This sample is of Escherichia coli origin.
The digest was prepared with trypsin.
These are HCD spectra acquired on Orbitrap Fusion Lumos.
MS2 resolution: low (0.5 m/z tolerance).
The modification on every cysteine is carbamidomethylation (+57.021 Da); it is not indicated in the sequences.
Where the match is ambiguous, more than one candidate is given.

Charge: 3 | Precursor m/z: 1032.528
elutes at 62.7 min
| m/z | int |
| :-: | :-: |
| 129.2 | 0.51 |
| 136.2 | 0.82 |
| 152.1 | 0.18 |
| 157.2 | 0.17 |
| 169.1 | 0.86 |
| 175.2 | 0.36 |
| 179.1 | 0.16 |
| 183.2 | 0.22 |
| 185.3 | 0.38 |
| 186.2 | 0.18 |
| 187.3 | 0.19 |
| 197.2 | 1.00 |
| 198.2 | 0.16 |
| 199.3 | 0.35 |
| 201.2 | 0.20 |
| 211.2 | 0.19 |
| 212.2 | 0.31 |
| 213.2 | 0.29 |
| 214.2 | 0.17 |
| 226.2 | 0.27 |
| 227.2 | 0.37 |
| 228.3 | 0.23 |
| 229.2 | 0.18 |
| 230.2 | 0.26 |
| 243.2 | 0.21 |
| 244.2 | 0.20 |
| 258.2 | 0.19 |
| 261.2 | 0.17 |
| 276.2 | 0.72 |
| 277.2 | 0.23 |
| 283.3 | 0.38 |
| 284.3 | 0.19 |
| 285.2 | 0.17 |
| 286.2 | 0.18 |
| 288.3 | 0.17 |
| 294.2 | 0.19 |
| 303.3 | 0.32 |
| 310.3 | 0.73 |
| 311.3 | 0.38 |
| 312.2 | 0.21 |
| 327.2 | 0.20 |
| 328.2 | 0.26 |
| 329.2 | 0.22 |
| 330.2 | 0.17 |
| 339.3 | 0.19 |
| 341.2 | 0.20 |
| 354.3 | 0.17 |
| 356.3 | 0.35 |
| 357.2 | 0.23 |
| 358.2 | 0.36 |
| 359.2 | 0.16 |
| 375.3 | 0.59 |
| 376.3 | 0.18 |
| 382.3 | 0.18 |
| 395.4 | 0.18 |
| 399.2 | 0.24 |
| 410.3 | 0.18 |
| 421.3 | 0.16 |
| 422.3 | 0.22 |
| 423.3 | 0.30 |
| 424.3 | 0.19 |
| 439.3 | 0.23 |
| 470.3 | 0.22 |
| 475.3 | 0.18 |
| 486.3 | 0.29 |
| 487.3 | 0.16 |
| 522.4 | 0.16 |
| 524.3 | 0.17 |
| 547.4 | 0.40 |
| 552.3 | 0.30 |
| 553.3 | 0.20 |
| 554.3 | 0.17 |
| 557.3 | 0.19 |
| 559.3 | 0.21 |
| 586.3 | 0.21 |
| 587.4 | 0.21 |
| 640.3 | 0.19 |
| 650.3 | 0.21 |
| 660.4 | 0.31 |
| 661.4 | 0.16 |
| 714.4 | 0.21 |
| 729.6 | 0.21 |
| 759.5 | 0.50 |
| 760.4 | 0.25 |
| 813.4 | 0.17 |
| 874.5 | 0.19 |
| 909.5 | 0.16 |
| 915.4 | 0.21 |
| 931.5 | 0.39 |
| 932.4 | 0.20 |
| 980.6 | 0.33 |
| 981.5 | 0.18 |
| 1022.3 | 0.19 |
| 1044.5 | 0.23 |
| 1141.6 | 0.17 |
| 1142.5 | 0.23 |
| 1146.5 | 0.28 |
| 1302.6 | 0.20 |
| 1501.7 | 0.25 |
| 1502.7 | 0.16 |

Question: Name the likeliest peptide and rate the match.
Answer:
* PVLLEPIM[Oxidation]KVEVETPEENTGDVIGDLSR	firm, 99%

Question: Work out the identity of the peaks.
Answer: 175.2 is y1; 375.3 is y3; 547.4 is y5; 660.4 is y6; 759.5 is y7; 874.5 is y8; 931.5 is y9; 1146.5 is y11; 1501.7 is y14; 980.6 is y18^2; 197.2 is b2; 310.3 is b3; 423.3 is b4; 552.3 is b5; 909.5 is b8; 157.2 is y1-H2O; 358.2 is y3-NH3; 179.1 is b2-H2O; 169.1 is a2; 395.4 is a4; 376.3 is y3+i; 661.4 is y6+i; 760.4 is y7+i; 932.4 is y9+i; 1502.7 is y14+i

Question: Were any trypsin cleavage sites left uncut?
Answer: 1, C-terminal to K9.

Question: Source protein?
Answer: Elongation factor G (fusA, P0A6N0), residues 610 to 637.